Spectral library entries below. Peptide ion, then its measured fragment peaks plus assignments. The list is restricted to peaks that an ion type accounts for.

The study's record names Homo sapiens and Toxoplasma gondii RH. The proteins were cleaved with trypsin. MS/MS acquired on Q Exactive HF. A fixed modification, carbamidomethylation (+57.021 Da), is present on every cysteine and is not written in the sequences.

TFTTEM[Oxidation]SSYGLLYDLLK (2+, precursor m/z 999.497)
147.1134; 24 = y1
221.1291; 191 = a2
249.1244; 111 = b2
260.1974; 45 = y2
332.1613; 80 = b3-H2O
350.1720; 39 = b3
373.2819; 82 = y3
378.1342; 24 = int TEM[Oxidation]
392.1823; 104 = int LYD
433.2094; 72 = b4-H2O
479.1806; 28 = int TTEM[Oxidation]
488.3087; 176 = y4
505.2680; 50 = int LLYD
651.3727; 354 = y5
709.2844; 35 = b6-H2O
764.4565; 393 = y6
877.5383; 104 = y7
934.5620; 781 = y8
1097.6274; 542 = y9
1184.6554; 604 = y10
1271.6909; 999 = y11
1354.7310; 745 = y12-CH4SO
1418.7137; 358 = y12
1483.7614; 315 = y13-CH4SO
1584.8086; 257 = y14-CH4SO
Confidence in the match: firm

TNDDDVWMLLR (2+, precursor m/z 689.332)
159.0915; 32 = W immonium
175.1195; 94 = y1
216.0975; 31 = b2
227.1760; 30 = int LL
271.1751; 23 = y2-NH3
288.2031; 47 = y2
401.2892; 48 = y3
429.1253; 32 = b4-NH3
431.2157; 24 = int WML
460.1326; 25 = int NDDD
532.3318; 226 = y4
544.1509; 43 = b5-NH3
718.4100; 805 = y5
817.4775; 470 = y6
932.5038; 477 = y7
1047.5349; 491 = y8
1162.5594; 999 = y9
Confidence in the match: firm

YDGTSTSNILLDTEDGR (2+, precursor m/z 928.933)
136.0761; 44 = Y immonium
175.1194; 26 = y1
232.1410; 60 = y2
279.0977; 30 = b2
336.1212; 16 = b3
347.1675; 26 = y3
409.1741; 15 = a4
437.1638; 15 = b4
476.2124; 22 = y4
560.2343; 17 = y5-NH3
577.2578; 231 = y5
692.2831; 295 = y6
805.3682; 487 = y7
901.4337; 53 = y8-NH3
918.4564; 999 = y8
1031.5392; 284 = y9
1145.5724; 354 = y10
1215.5890; 97 = y11-NH3
1232.6066; 516 = y11
1333.6650; 543 = y12
1420.6913; 462 = y13
Confidence in the match: firm